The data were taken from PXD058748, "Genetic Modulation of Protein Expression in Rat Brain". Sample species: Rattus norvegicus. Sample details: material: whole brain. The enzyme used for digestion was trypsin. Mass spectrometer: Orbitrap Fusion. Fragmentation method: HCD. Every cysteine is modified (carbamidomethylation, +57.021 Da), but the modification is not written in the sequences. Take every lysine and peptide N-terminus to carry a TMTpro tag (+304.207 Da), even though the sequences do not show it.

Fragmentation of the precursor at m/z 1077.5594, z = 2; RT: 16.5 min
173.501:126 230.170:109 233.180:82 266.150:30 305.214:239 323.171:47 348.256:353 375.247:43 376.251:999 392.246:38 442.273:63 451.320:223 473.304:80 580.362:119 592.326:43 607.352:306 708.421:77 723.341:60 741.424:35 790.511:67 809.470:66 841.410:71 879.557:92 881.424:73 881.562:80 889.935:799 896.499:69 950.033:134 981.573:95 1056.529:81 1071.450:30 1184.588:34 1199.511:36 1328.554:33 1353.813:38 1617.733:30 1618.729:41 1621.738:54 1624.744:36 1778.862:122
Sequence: APPAGSGQQCSTQEK (secure)
PTMs: only the fixed ones | Calculated mass: 2153.1032 Da | Precursor mass error: +0.5 ppm | Intensity explained: 68% | Neutral mass: 2153.104 Da | Order not fixed by the main ion series: P3-Q8
Annotated peaks: 451.32 = y(1); 580.36 = y(2); 708.42 = y(3); 809.47 = y(4); 896.50 = y(5); 1056.53 = y(6); 1184.59 = y(7); 841.41 = y(13)++; 1778.86 = y(14); 889.94 = y(14)++; 376.25 = b(1); 473.30 = b(2); 881.42 = y(14)-NH3++; 348.26 = a(1); 266.15 = int. PPA; 323.17 = int. PPAG; 305.21 = intact tag